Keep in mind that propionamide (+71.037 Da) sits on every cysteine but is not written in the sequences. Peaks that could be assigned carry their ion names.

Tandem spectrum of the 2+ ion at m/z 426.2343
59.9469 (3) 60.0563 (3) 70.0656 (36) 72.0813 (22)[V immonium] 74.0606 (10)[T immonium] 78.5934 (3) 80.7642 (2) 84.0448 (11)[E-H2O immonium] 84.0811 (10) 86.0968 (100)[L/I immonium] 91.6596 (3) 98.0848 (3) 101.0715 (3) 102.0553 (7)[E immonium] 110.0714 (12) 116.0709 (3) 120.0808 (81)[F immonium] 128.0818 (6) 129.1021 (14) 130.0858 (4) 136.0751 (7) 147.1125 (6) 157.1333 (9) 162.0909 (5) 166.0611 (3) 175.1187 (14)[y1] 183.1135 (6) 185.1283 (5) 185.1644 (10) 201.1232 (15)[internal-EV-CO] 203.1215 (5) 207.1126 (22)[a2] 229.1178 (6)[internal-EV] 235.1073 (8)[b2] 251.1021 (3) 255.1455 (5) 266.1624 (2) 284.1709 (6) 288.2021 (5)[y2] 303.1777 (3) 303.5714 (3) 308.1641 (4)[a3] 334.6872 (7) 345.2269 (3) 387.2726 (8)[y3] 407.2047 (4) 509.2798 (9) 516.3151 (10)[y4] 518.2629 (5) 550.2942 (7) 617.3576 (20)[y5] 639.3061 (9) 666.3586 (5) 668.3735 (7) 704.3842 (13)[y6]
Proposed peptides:
- FSTEVLR: 0.99
Formula: C38H62N10O12 | Theoretical neutral mass: 850.4549 Da | Observed mass: 850.454 Da | Stretches of unproven order: none

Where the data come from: Species: Bos taurus. Sample conditions: strain: German Holstein; material: kidney cortex and medulla; medium: total mixed ration, 15% crude protein. enzyme=trypsin. The spectra were recorded on Q Exactive HF.